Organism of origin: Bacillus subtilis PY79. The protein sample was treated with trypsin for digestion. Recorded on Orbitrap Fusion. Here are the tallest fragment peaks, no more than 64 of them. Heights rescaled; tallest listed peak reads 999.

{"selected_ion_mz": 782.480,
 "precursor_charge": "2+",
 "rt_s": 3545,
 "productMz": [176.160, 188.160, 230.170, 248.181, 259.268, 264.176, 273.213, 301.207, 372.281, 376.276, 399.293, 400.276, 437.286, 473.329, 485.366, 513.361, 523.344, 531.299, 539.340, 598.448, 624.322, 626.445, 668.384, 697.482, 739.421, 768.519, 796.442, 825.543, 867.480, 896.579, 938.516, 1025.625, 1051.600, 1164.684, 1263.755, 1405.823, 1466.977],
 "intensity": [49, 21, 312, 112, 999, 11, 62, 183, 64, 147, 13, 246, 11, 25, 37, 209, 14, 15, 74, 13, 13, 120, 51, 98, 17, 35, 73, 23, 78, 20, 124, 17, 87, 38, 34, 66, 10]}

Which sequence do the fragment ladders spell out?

The uncharged mass of the precursor at m/z 782.480 (2+) is 1562.945 Da.

The y ladder begins at 19.018 (water plus a proton) and is read from the C-terminus:
y1 376.276: +357.258 = K(+229.16)
y2 539.340: +163.064 = Y
y3 668.384: +129.044 = E
y4 739.421: +71.037 = A
y5 796.442: +57.021 = G
y6 867.480: +71.038 = A
y7 938.516: +71.036 = A
y8 1051.600: +113.084 = L/I
y9 1164.684: +113.084 = L/I
y10 1263.755: +99.071 = V
From the last y ion up to MH+: 300.20 = A with the terminal +229.16

Reading the b ions from the N-terminus, with a proton (1.007) as the start:
b1 301.207: +300.200 = A with the terminal +229.16
b2 400.276: +99.069 = V
b3 513.361: +113.085 = L/I
b4 626.445: +113.084 = L/I
b5 697.482: +71.037 = A
b6 768.519: +71.037 = A
b7 825.543: +57.024 = G
b8 896.579: +71.036 = A
b9 1025.625: +129.046 = E
From the final b ion to the whole peptide (MH+ minus water): 520.32 = possibly K(+229.16) + Y

The peptide in the match is [TMT6plex]-AVIIAAGAEYK[TMT6plex], at 1562.944 Da by calculation. Telling L from I takes more than these masses.

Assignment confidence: 99%
What each peak is:
376.276: y1 +K[TMT6plex]
539.340: y2 +Y
668.384: y3 +E
739.421: y4 +A
796.442: y5 +G
867.480: y6 +A
938.516: y7 +A
1051.600: y8 +I
1164.684: y9 +I
1263.755: y10 +V
301.207: b1 +[TMT6plex]-A
400.276: b2 +V
513.361: b3 +I
626.445: b4 +I
697.482: b5 +A
768.519: b6 +A
825.543: b7 +G
896.579: b8 +A
1025.625: b9 +E
273.213: a1
372.281: a2
485.366: a3
598.448: a4
230.170: whole tag